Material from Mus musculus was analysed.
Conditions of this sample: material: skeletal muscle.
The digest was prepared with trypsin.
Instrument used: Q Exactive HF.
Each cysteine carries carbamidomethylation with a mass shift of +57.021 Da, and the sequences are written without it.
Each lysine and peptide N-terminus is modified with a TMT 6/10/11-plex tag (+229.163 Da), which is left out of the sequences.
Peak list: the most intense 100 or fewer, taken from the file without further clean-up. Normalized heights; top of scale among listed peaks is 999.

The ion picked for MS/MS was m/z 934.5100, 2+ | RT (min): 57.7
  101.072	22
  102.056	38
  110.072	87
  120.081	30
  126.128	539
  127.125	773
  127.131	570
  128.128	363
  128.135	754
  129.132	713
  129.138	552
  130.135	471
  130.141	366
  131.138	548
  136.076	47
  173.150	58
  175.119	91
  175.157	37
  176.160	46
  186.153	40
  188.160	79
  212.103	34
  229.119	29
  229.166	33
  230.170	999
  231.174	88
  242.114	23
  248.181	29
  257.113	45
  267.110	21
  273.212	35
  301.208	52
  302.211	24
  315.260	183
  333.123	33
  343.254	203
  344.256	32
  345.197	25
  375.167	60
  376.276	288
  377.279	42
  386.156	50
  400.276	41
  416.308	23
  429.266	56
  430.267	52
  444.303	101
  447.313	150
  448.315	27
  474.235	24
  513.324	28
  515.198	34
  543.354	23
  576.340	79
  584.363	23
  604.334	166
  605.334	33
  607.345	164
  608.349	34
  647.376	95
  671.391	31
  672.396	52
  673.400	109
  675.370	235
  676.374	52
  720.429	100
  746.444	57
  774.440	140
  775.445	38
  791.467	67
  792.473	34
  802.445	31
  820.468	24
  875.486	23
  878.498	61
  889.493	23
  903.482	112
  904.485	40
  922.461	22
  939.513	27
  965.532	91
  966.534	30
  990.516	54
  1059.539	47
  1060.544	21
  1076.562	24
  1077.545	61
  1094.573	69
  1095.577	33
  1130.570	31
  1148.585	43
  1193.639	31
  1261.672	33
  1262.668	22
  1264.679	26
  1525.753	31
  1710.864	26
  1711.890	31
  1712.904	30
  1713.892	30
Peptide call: LTCAVESSALCAK, probability 0.99
Modified residues: only the fixed ones | Molecular formula: C73[13C]8H140N18[15N]2O25S2 | Monoisotopic mass: 1866.9949 Da | Error: +5.6 ppm | Share of listed intensity explained: 86% | Bonds covered: 12 of 12 | Taxon: Mus musculus | Order not shown by the fragments: none
Explained peaks: 230.17: intact tag | 127.13: reporter | 128.14: reporter | 129.13: reporter | 127.13: reporter | 129.14: reporter | 131.14: reporter | 126.13: reporter | 130.14: reporter | 130.14: reporter | 128.13: reporter | 376.28: y1 | 675.37: b4 | 343.25: b1 | 315.26: a1 | 604.33: b3 | 607.35: y3 | 447.31: y2 | 774.44: b5 | 903.48: b6 | 444.30: b2 | 720.43: y4 | 647.38: a4 | 965.53: y7 | 231.17: intact tag isotope | 576.34: a3 | 1094.57: y8 | 791.47: y5 | 878.50: y6 | 1077.55: b8 | 746.44: a5 | 990.52: b7 | 676.37: b4 isotope | 1059.54: b8-H2O | 1148.59: b9 | 377.28: y1 isotope | 904.49: b6 isotope | 775.45: b5 isotope | 102.06: imm. E | 792.47: y5 isotope | 608.35: y3 isotope | 1261.67: b10 | 605.33: b3 isotope | 333.12: internal TCA | 1095.58: y8 isotope | 344.26: b1 isotope | 1130.57: b9-H2O | 1193.64: y9 | 1525.75: y12 | 966.53: y7 isotope | 229.12: internal VE | 448.32: y2 isotope | 1264.68: y10 | 1076.56: y8-H2O | 416.31: a2 | 875.49: a6 | 1262.67: b10 isotope | 1060.54: b8-H2O isotope